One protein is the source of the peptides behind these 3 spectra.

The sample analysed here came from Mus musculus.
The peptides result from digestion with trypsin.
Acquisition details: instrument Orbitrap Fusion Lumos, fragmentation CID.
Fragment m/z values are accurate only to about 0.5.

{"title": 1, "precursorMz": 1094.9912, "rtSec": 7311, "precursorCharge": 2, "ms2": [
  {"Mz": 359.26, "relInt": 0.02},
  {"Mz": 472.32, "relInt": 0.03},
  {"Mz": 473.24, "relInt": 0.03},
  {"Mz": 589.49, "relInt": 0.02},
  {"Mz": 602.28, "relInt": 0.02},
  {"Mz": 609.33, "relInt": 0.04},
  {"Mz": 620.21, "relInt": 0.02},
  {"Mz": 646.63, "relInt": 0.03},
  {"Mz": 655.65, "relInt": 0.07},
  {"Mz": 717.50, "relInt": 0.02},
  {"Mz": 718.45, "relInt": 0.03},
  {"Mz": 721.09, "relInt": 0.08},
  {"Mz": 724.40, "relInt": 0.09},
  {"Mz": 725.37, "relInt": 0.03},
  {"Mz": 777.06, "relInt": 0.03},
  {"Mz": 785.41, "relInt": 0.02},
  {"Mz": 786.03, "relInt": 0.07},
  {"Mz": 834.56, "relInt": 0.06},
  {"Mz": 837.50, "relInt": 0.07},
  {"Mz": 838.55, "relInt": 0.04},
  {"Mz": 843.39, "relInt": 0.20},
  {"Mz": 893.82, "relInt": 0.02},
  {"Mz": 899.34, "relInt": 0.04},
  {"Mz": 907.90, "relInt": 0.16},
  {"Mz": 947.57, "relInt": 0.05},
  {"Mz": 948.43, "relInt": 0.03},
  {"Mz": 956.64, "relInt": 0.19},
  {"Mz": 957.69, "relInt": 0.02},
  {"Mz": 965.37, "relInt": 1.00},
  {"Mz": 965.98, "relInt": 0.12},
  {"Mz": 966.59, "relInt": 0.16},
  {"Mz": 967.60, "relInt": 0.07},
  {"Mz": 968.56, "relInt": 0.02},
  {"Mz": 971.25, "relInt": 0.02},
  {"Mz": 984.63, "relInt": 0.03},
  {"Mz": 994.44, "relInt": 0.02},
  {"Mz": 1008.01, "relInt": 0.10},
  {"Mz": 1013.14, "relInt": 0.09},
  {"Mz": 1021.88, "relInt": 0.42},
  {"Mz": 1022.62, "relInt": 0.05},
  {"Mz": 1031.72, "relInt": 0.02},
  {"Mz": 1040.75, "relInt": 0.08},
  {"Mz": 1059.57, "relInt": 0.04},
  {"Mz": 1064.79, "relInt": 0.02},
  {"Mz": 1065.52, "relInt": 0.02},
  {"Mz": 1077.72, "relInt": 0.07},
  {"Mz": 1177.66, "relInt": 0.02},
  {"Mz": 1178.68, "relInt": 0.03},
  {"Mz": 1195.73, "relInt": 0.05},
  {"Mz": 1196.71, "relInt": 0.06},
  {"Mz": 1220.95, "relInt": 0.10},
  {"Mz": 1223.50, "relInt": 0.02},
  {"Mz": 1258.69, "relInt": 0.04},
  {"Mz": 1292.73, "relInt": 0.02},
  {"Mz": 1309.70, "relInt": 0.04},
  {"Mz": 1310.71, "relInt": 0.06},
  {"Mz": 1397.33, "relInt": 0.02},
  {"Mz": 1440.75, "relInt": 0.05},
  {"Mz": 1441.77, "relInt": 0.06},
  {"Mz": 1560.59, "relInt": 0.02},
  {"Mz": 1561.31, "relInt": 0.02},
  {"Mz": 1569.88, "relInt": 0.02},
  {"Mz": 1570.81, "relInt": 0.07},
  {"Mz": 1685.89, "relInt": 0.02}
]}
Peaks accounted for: [(620.21, "y5"), (994.44, "y8"), (1223.50, "y10"), (359.26, "b1"), (472.32, "b2"), (609.33, "b3"), (724.40, "b4"), (837.50, "b5"), (1195.73, "b8"), (1309.70, "b9"), (1440.75, "b10"), (1569.88, "b11"), (965.37, "b14 2+"), (1021.88, "b15 2+"), (602.28, "y5-H2O"), (1077.72, "b7-NH3"), (1177.66, "b8-H2O"), (1178.68, "b8-NH3"), (1292.73, "b9-NH3"), (725.37, "b4 13C"), (838.55, "b5 13C")]
ID: (tmt)-EIHDLEQTNMEDEDIE [near certain, 99%]

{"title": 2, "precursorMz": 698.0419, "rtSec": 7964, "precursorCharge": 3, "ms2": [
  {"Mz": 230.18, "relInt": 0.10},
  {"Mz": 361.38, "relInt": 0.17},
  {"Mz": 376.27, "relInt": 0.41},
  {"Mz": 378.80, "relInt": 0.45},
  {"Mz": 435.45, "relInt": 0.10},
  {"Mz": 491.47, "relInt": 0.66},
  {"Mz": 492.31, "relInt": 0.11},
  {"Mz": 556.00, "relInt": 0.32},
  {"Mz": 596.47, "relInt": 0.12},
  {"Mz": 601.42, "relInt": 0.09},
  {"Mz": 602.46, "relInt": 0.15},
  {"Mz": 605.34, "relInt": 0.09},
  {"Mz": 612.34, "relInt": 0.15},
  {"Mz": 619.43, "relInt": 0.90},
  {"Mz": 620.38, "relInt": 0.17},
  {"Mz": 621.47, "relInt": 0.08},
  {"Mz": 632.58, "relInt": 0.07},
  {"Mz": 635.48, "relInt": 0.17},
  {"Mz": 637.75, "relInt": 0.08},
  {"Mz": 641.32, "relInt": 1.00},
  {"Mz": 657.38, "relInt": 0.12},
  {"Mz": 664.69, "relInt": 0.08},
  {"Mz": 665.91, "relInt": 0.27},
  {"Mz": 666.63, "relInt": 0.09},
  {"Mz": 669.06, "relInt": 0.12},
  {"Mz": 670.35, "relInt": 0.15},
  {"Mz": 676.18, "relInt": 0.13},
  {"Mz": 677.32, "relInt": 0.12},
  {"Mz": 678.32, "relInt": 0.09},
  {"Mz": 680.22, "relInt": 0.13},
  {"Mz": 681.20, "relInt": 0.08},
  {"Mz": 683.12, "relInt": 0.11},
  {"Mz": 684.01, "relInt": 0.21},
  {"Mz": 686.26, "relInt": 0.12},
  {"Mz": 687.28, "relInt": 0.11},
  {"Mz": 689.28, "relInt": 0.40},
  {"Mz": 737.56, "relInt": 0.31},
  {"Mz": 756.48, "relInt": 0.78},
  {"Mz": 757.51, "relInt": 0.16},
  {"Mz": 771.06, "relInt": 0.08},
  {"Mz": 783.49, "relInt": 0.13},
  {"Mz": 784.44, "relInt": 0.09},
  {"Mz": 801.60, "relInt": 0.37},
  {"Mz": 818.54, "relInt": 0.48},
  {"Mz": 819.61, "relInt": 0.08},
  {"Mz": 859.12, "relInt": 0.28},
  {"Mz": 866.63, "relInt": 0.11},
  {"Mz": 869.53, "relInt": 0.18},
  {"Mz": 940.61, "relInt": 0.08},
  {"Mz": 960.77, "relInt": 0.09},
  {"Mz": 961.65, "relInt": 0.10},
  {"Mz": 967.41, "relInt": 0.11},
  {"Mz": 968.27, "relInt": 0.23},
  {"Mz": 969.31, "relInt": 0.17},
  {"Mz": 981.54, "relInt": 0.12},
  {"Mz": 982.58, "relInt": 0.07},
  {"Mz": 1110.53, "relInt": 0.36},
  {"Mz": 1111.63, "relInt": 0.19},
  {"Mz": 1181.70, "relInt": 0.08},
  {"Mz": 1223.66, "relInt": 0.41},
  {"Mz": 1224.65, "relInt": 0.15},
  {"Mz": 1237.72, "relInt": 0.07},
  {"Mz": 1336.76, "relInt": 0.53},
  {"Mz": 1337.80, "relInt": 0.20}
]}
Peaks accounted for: [(376.27, "y1"), (619.43, "y3"), (756.48, "y4"), (378.80, "y4 2+"), (869.53, "y5"), (435.45, "y5 2+"), (637.75, "y8 2+"), (866.63, "y12 2+"), (361.38, "b1"), (689.28, "b4"), (818.54, "b5"), (981.54, "b6"), (1110.53, "b7"), (556.00, "b7 2+"), (1223.66, "b8"), (612.34, "b8 2+"), (1336.76, "b9"), (669.06, "b9 2+"), (737.56, "b10 2+"), (801.60, "b11 2+"), (859.12, "b12 2+"), (601.42, "y3-H2O"), (602.46, "y3-NH3"), (491.47, "y2 or b6 2+"), (620.38, "y3 13C"), (757.51, "y4 13C"), (819.61, "b5 13C"), (1224.65, "b8 13C"), (1337.80, "b9 13C")]
ID: (tmt)-MSIQEYELIHQDK(tmt) [near certain, 99%]

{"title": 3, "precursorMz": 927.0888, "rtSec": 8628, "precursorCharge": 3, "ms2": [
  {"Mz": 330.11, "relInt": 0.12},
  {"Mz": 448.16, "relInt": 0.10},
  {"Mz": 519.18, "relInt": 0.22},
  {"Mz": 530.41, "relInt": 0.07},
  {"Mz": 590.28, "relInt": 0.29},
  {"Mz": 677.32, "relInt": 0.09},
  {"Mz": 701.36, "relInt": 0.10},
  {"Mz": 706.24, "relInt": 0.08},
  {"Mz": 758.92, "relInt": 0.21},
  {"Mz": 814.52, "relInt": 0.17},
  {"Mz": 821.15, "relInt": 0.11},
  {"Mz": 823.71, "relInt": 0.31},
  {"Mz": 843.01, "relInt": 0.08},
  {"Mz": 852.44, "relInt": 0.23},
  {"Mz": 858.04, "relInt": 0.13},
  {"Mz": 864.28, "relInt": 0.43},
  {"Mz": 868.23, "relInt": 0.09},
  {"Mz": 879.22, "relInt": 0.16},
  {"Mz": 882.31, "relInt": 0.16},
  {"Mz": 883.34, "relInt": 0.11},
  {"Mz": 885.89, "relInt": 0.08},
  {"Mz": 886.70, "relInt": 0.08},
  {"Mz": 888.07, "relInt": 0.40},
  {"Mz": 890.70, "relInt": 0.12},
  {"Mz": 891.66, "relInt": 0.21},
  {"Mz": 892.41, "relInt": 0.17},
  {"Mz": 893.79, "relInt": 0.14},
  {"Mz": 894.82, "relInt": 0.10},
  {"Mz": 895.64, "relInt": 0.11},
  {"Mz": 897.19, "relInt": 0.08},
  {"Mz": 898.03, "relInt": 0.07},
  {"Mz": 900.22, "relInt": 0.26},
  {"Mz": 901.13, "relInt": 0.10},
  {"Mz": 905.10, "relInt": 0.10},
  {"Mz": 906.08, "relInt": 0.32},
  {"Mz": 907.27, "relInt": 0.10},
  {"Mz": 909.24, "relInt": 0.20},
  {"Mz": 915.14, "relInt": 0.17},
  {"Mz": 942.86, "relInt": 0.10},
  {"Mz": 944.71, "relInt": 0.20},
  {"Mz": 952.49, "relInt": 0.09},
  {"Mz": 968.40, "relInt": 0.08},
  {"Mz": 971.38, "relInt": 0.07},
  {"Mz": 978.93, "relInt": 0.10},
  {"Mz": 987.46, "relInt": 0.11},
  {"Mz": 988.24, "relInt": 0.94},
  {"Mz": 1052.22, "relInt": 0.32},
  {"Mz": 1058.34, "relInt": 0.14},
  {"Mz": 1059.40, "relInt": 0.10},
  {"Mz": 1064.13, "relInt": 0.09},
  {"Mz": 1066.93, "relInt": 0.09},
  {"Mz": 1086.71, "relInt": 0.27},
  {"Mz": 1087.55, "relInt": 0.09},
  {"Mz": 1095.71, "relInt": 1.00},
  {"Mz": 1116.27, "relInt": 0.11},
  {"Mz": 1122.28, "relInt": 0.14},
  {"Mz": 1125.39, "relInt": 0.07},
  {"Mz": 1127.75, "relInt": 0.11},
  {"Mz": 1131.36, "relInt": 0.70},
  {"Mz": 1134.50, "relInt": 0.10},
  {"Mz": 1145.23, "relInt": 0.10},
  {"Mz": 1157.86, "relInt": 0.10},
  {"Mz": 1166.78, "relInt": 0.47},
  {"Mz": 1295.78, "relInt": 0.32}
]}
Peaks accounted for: [(530.41, "y3"), (701.36, "y11 2+"), (758.92, "y12 2+"), (823.71, "y13 2+"), (888.07, "y14 2+"), (944.71, "y15 2+"), (988.24, "y16 2+"), (1052.22, "y17 2+"), (1095.71, "y18 2+"), (1131.36, "y19 2+"), (1166.78, "y20 2+"), (1295.78, "y22 2+"), (864.28, "y22 3+"), (448.16, "b3"), (519.18, "b4"), (590.28, "b5"), (677.32, "b6"), (892.41, "b8"), (1134.50, "b10"), (852.44, "y6-NH3"), (987.46, "b9-H2O"), (1145.23, "b21-H2O 2+")]
ID: (ac)-M(ox)EEAASQSLEEDFEGQATHTGPK(tmt) [near certain, 99%]

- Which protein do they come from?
  Phosducin (Pdc, Q9QW08).

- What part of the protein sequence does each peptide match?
  MEEAASQSLEEDFEGQATHTGPK (1-23), MSIQEYELIHQDK (70-82), EIHDLEQTNMEDEDIE (229-244).

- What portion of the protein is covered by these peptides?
  They account for 52 of the protein's 244 residues (21%).